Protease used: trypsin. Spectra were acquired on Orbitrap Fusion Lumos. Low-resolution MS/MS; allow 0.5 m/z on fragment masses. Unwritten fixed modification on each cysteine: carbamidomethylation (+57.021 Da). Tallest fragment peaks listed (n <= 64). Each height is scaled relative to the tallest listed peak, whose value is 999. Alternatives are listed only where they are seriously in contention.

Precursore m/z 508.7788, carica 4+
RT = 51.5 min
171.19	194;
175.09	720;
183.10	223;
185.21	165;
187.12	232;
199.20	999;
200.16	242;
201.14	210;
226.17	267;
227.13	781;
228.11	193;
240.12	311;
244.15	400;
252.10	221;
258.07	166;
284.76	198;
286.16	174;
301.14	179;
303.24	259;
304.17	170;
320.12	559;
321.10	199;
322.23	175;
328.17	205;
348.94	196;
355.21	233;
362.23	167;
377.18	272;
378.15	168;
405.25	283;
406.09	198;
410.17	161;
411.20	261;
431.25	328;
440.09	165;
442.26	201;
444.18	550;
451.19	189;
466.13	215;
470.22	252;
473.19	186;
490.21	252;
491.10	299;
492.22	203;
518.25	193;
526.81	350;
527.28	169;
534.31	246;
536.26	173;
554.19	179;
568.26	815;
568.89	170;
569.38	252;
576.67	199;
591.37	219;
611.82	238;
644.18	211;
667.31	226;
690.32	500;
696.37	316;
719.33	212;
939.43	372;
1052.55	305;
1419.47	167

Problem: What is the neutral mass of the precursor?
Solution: 2031.086 Da. Working: subtract the proton mass 1.00728 from the m/z, then multiply by 4.

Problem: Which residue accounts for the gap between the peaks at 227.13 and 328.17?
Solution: Subtraction gives 101.04, which matches the residue mass of threonine (T) (101.05).

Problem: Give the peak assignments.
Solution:
m/z 175.09: y1
m/z 303.24: y2
m/z 431.25: y3
m/z 568.26: y4
m/z 284.76: y4^2
m/z 696.37: y5
m/z 348.94: y5^2
m/z 939.43: y7
m/z 470.22: y7^2
m/z 1052.55: y8
m/z 526.81: y8^2
m/z 611.82: y10^2
m/z 451.19: y11^3
m/z 227.13: b2
m/z 328.17: b3
m/z 554.19: b5
m/z 491.10: b9^2
m/z 286.16: y2-NH3
m/z 536.26: b5-H2O
m/z 199.20: a2

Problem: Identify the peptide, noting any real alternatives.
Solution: LLTPEQQAVLNEKHQQR - very high, 99%

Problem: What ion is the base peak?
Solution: What appears at m/z 199.20 is a2, namely the first 2 residues (LL), charge 1+, minus CO.